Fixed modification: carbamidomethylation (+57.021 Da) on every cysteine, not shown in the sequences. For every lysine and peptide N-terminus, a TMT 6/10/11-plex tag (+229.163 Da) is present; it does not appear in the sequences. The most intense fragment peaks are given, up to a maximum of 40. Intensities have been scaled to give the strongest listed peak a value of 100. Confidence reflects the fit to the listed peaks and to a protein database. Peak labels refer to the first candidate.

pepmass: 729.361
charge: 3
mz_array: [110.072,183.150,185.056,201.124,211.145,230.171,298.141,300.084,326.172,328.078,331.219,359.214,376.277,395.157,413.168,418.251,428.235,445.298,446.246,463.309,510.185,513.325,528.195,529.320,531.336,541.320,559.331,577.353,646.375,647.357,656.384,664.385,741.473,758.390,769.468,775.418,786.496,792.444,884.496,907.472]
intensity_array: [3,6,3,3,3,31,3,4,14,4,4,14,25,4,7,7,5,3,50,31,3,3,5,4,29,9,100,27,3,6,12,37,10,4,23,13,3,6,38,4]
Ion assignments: y1 +K = 376.28; y2 +S = 463.31; y3 +N = 577.35; y4 +S = 664.39; y5 +Q = 792.44; y6 +D = 907.47; b1 +E = 359.21; b2 +S = 446.25; b3 +L = 559.33; b4 +P = 656.38; b5 +L = 769.47; b6 +D = 884.50; y2-H2O = 445.30; y4-H2O = 646.38; y4-NH3 = 647.36; y5-NH3 = 775.42; b2-H2O = 428.24; b3-H2O = 541.32; a1 = 331.22; a2 = 418.25; a3 = 531.34; a5 = 741.47; internal-LP-CO = 183.15; internal-SL = 201.12; internal-LP = 211.15; internal-PLD = 326.17; tag ion = 230.17
Call: ESLPLDLS(+79.97)DDQSNSK, 0.99
PTMs: phosphorylation on S8
Calculated monoisotopic mass: 2185.0557 Da
Intensity explained: 91%
Backbone bonds with an ion: 12 of 14
Species: Mus musculus
Observed mass: 2185.061 Da

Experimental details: This one is from Mus musculus. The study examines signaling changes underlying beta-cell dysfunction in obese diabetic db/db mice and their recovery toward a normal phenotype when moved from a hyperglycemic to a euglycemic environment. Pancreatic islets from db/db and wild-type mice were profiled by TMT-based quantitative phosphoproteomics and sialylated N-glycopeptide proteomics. Recorded for this sample: strain: C57BL/6J; material: pancreatic islets.